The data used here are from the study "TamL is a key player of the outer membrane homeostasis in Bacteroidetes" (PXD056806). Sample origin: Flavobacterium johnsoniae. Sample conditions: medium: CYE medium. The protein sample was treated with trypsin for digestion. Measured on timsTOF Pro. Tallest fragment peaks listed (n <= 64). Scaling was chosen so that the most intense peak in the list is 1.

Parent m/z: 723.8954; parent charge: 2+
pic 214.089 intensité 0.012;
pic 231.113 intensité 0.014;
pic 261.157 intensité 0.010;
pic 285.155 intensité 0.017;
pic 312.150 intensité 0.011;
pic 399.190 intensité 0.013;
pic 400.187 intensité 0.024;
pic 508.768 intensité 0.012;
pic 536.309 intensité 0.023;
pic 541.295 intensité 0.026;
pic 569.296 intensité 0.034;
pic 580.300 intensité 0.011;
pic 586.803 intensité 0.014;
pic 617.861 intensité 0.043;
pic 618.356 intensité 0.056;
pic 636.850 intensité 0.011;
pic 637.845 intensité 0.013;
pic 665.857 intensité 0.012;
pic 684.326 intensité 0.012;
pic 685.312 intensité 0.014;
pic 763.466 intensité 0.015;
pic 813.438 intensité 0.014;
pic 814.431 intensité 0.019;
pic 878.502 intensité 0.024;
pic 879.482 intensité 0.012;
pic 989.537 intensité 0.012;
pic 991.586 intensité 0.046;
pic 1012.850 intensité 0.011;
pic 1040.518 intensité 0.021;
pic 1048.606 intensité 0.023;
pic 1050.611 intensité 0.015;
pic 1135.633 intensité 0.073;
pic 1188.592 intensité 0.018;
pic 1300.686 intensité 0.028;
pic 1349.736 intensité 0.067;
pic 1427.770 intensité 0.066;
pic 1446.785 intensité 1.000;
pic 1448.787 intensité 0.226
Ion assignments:
b4	399.190
y4	536.309
b6	569.296
y11^2	617.861
y5-17	618.356
b7	684.326
y6	763.466
y7	878.502
y8	991.586
b10	1040.518
y9	1048.606
y10	1135.633
b12	1300.686
y12	1349.736
precursor	1446.785
Assignment: PDVSGLDKVEFLK (prob. 99%)
Calculated mass: 1445.7766 Da
Explained intensity: 71%
Bond coverage: 10 of 12
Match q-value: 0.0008
Neutral mass: 1445.776 Da
Residues the ladder does not order: K8-V9, F11-L12